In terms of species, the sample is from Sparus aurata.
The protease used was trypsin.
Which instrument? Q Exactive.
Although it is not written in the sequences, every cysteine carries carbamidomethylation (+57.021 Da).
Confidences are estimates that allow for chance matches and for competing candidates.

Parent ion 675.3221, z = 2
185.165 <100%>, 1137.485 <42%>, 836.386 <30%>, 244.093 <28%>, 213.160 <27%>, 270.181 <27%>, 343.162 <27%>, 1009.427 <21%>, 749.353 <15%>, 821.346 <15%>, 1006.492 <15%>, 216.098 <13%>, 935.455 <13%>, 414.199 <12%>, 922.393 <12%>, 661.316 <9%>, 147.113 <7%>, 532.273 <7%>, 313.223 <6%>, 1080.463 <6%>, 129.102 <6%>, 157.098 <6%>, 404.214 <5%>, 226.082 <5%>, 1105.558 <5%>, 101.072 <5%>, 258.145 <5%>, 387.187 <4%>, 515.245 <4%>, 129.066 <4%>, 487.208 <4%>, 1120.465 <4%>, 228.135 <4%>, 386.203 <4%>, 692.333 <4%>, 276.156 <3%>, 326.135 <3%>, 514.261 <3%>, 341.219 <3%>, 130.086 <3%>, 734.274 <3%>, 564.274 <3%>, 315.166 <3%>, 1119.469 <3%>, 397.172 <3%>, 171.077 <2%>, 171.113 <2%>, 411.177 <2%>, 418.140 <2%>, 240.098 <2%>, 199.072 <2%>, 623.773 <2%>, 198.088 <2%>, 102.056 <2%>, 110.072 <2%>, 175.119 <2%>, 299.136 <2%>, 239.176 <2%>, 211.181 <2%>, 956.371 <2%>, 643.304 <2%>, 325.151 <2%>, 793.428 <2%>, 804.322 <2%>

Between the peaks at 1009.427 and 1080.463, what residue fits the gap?
The gap amounts to 71.036; the matching residue is alanine (A) at residue mass 71.037.

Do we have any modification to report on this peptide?
None to report.

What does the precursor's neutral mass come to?
That works out to 1348.630 Da: (m/z − 1.00728) × 2.

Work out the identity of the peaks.
101.072	immonium Q
102.056	immonium E
129.066	internal-GA
129.102	y1-H2O+
130.086	y1-NH3+
147.113	y1+
157.098	internal-VG
185.165	a2+
198.088	internal-GAS-H2O
213.160	b2+
216.098	internal-GAS
228.135	internal-VGA
258.145	y2-H2O+
270.181	b3+
276.156	y2+
313.223	a4+
315.166	internal-VGAS
341.219	b4+
386.203	y3-H2O+
387.187	y3-NH3+
404.214	y3+
411.177	y6++
418.140	internal-CEQ
514.261	y4-H2O+
515.245	y4-NH3+
532.273	y4+
643.304	y5-H2O+
661.316	y5+
804.322	y6-NH3+
821.346	y6+
922.393	y7+
1009.427	y8+
1080.463	y9+
1119.469	y10-H2O+
1120.465	y10-NH3+
1137.485	y10+

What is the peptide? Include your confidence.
{"LVGASTCEQQEK": "99%"}

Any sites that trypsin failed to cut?
None present.

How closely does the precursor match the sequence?
By calculation the m/z is 675.3219, which means an error of +0.3 ppm.

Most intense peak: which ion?
m/z 185.165 is a2+: the first 2 residues (LV), charge 1+, minus CO.

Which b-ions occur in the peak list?
b2, b3 and b4.